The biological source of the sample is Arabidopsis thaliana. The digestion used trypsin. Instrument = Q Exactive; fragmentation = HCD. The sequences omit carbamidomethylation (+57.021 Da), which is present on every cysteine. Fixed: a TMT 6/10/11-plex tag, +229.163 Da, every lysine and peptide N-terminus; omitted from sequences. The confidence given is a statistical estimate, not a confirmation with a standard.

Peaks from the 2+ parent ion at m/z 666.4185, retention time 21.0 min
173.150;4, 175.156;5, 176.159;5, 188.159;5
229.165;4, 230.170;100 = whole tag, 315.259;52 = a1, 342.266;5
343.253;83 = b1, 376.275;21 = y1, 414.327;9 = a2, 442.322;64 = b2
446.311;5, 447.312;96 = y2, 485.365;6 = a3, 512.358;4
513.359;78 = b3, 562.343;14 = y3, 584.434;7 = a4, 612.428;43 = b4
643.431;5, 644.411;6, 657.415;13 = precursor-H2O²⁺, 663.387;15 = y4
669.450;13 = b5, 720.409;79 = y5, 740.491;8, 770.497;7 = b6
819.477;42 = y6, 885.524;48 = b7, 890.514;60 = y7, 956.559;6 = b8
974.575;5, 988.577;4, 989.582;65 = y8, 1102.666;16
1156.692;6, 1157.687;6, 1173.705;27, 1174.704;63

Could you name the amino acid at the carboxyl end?
K, that is, lysine.

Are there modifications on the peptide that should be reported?
The answer is no.

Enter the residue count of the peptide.
Length: 9 residues.

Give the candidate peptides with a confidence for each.
IVAVGTDAK (99%)

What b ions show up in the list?
b1, b2, b3, b4, b5, b6, b7 and b8.

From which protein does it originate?
Glycine dehydrogenase (decarboxylating) 2, mitochondrial (GLDP2, O80988), residues 691 to 699 (other genes whose proteins hold it: 4).

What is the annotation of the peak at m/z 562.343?
The signal at m/z 562.343 corresponds to y3, namely the last 3 residues (DAK), charge 1+.